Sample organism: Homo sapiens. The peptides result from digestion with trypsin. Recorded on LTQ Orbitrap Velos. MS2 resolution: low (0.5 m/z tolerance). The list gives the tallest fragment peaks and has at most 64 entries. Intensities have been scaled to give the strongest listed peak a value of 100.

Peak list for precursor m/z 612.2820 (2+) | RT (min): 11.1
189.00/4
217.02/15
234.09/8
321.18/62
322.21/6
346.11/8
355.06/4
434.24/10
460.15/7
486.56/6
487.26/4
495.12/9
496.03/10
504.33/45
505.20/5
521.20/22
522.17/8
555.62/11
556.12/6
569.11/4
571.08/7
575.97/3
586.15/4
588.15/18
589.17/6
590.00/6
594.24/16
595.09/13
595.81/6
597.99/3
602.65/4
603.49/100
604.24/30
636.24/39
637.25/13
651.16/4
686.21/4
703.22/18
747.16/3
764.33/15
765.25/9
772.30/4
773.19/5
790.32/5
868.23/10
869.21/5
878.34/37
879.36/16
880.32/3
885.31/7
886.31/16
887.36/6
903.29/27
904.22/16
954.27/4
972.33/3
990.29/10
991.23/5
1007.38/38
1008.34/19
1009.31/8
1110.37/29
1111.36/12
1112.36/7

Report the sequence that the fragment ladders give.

Taking the precursor at m/z 612.2820 with its charge of 2+, we get a neutral mass of 1222.549 Da.

y series, C-terminal residue first, counted from water plus a proton (19.018):
y2 234.09: +215.07 = a gap consistent with K/Q + S, or N + T
y3 321.18: +87.09 = S
y4 434.24: +113.06 = L/I
y5 521.20: +86.96 = S
y6 636.24: +115.04 = D
y7 764.33: +128.09 = K/Q
y8 878.34: +114.01 = N
y9 1007.38: +129.04 = E
y10 1110.37: +102.99 = C
From the end of the y ladder to the whole peptide (MH+): 113.19 = L/I

Reading from the N-terminal end, the b series starts at a proton (1.007):
b2 217.02: +216.01 = a gap consistent with C + L/I, or D + T, or E + S
b3 346.11: +129.09 = E
b4 460.15: +114.04 = N
b5 588.15: +128.00 = K/Q
b6 703.22: +115.07 = D
b7 790.32: +87.10 = S
b8 903.29: +112.97 = L/I
b9 990.29: +87.00 = S
Whole peptide (MH+, less water) minus the last b ion: 215.26 = a gap consistent with K/Q + S, or N + T

These steps get as far as LCEN(K/Q)DSLS[gap 215.07], leaving the gaps open. Read L as L or I.

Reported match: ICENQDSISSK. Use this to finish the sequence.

215.07: SK, 215.127 by calculation
The peptide's calculated mass is 1222.550 Da.

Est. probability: 99%
Assignments: 603.49: parent-H2O++ | 321.18: y3+ | 504.33: y9++ | 636.24: y6+ | 1007.38: y9+ | 878.34: y8+ | 1110.37: y10+ | 903.29: b8+ | 521.20: y5+ | 1008.34: y9+ isotope | 588.15: b5+ | 703.22: b6+ | 879.36: y8+ isotope | 886.31: b8-NH3+ | 904.22: b8+ isotope | 764.33: y7+ | 217.02: b2+ | 637.25: y6+ isotope | 1111.36: y10+ isotope | 555.62: y10++ | 990.29: b9+ | 434.24: y4+ | 495.12: y9-H2O++ | 765.25: y7+ isotope | 346.11: b3+ | 234.09: y2+ | 522.17: y5+ isotope | 885.31: b8-H2O+ | 460.15: b4+ | 571.08: b5-NH3+ | 589.17: b5+ isotope | 887.36: b8-NH3+ isotope | 790.32: b7+ | 991.23: b9+ isotope | 773.19: b7-NH3+ | 189.00: a2+ | 686.21: b6-NH3+ | 772.30: b7-H2O+ | 972.33: b9-H2O+